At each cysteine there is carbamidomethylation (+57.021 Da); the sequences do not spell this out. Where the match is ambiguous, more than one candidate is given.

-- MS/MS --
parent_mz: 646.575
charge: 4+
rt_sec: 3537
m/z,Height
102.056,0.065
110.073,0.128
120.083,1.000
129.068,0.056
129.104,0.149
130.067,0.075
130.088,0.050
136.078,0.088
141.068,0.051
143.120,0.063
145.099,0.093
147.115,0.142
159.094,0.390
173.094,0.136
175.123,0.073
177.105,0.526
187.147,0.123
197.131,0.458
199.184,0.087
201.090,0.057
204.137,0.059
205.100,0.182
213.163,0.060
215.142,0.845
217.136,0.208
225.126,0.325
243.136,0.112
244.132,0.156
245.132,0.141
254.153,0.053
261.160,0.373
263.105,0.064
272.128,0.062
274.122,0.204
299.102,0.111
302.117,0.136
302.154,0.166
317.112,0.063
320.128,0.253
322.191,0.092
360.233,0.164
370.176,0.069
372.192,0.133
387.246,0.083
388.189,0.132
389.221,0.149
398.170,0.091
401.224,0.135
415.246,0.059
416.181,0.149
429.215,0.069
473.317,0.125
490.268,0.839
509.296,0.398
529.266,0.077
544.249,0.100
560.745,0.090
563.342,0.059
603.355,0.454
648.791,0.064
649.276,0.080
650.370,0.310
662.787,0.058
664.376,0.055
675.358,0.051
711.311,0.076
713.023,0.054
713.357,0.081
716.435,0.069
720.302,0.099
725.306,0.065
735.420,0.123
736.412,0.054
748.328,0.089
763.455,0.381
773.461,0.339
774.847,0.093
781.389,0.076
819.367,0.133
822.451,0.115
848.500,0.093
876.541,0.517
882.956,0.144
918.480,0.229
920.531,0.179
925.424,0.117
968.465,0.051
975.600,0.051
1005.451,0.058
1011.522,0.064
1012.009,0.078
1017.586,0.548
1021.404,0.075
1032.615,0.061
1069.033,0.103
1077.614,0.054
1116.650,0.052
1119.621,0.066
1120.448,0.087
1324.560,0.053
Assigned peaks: 102.056 a1, 110.073 imm(H), 120.083 imm(F), 129.104 y1-H2O, 130.088 y1-NH3, 147.115 y1, 159.094 imm(W), 177.105 GF-CO internal, 197.131 VP internal, 204.137 y2, 205.100 GF internal, 215.142 a2, 217.136 PF-CO internal, 225.126 b2-H2O, 243.136 b2, 244.132 y3-NH3, 245.132 PF internal, 261.160 y3, 263.105 FD internal, 274.122 DW-CO internal, 302.117 DW internal, 302.154 PFG internal, 320.128 GFD internal, 372.192 y4-NH3, 389.221 y4, 401.224 VPFG internal, 429.215 b4-H2O, 490.268 y5, 509.296 y10++, 544.249 b5-H2O, 603.355 y6, 713.023 y19+++, 713.357 y19+++ isotope, 716.435 y7, 725.306 b12-H2O++, 748.328 b6, 773.461 y8, 774.847 b13-H2O++, 819.367 b7, 882.956 y16++, 918.480 y17++, 920.531 y9, 925.424 b16-H2O++, 1011.522 y18++, 1017.586 y10, 1069.033 y19++, 1116.650 y11
Best match: ELGFDWADQMHHVPFGLITQGGK, probability 99%
Monoisotopic mass: 2582.2376 Da | Intensity explained: 67% | Bond coverage: 16 of 22 | Protein match: Arginine--tRNA ligase (argS, A0AAW9K761) | Measured neutral mass: 2582.271 Da | Order not fixed by the main ion series: E1-L2, G3-F4, D8-H12

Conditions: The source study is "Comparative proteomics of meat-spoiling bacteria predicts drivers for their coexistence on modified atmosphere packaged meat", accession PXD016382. Sample conditions: material: bacterial cells; medium: meat simulation medium; time: exponential growth phase. Cleavage enzyme: trypsin. The measurements used Q Exactive HF-X as the mass spectrometer and HCD for fragmentation.